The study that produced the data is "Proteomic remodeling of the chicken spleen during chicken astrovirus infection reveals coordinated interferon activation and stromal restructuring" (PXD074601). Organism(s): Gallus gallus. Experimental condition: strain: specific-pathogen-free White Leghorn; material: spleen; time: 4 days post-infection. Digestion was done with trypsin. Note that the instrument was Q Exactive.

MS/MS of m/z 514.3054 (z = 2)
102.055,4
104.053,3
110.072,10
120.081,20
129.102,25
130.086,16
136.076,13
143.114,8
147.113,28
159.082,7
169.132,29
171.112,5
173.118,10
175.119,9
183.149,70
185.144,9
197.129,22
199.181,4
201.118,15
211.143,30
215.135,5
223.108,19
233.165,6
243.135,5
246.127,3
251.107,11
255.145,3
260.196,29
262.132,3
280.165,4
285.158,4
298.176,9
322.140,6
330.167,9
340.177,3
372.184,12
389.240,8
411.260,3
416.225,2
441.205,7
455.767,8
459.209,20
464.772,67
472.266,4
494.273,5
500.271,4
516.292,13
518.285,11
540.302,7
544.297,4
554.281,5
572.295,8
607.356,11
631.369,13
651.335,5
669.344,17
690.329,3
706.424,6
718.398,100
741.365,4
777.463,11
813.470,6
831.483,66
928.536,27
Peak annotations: 102.06 -> imm(E); 129.10 -> y1-H2O; 130.09 -> y1-NH3; 147.11 -> y1; 169.13 -> a2; 183.15 -> internal PL-CO; 197.13 -> b2; 211.14 -> internal PL; 243.14 -> internal LE; 260.20 -> y2; 280.17 -> internal PLS-H2O; 298.18 -> internal PLS; 330.17 -> internal SLE; 389.24 -> y3; 411.26 -> internal PLSL; 455.77 -> y8-H2O^2+; 459.21 -> internal SLEE; 464.77 -> y8^2+; 500.27 -> y4-H2O; 518.29 -> y4; 540.30 -> internal PLSLE; 631.37 -> y5; 669.34 -> internal PLSLEE; 718.40 -> y6; 813.47 -> y7-H2O; 831.48 -> y7; 928.54 -> y8
Best match: VPLSLEEIK
Reliability: very high
Chemical formula: C47H82N10O15 | Theoretical neutral mass: 1026.5961 Da | Precursor error: +0.1 ppm | Bond coverage: 8 of 8 | From protein: Nucleophosmin (NPM1, P16039) | Location: 240-248 | Species: Gallus gallus | Precursor neutral mass: 1026.596 Da | Order not fixed by the main ion series: none
Further peaks fit a co-eluting peptide: SYAVIFATR, charge 2, m/z 514.28; its peaks: 175.12 -> y1; 322.14 -> b3; 494.27 -> y4; 607.36 -> y5; 706.42 -> y6; 777.46 -> y7